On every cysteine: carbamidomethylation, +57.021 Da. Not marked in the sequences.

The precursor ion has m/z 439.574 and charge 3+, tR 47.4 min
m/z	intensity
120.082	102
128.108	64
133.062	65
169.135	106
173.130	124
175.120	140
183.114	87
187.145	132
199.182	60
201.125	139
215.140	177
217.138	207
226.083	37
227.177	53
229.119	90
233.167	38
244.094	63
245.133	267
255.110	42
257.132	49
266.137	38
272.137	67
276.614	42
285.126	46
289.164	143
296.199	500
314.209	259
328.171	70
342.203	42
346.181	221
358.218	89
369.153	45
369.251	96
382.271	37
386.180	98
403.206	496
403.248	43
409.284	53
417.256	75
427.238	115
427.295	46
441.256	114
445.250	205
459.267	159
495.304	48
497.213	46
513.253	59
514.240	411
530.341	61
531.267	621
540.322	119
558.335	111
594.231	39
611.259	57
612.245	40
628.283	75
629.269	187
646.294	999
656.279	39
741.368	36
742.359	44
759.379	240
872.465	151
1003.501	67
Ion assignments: 173.130 is a2, 175.120 is y1, 183.114 is b2-H2O, 187.145 is internal-TL-CO, 199.182 is internal-LL-CO, 201.125 is b2, 215.140 is internal-TL, 217.138 is internal-LM-CO, 227.177 is internal-LL, 229.119 is internal-LD, 244.094 is internal-DQ, 245.133 is internal-LM, 266.137 is y4 2+, 272.137 is y2-NH3, 289.164 is y2, 296.199 is b3-H2O, 314.209 is b3, 328.171 is internal-TLM-H2O, 342.203 is internal-LLD, 346.181 is internal-TLM, 358.218 is internal-LML, 386.180 is y3-NH3, 403.206 is y3, 417.256 is a4, 427.238 is b4-H2O, 445.250 is b4, 459.267 is internal-TLML, 513.253 is y4-H2O, 514.240 is y4-NH3, 530.341 is a5, 531.267 is y4, 540.322 is b5-H2O, 558.335 is b5, 628.283 is y5-H2O, 629.269 is y5-NH3, 646.294 is y5, 741.368 is y6-H2O, 742.359 is y6-NH3, 759.379 is y6, 872.465 is y7, 1003.501 is y8
What it could be:
#1 VTLMLLDQNNR, secure, 99%
Formula: C55H97N17O18S
Calculated monoisotopic mass: 1315.6918 Da
Source protein: TNF receptor-associated factor 2 (TRAF2, Q12933)
Residues: 430-440
Neutral mass: 1315.700 Da

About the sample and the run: The sample was obtained from Homo sapiens. Protease for the digest: trypsin. The technique used to fragment the peptides was HCD.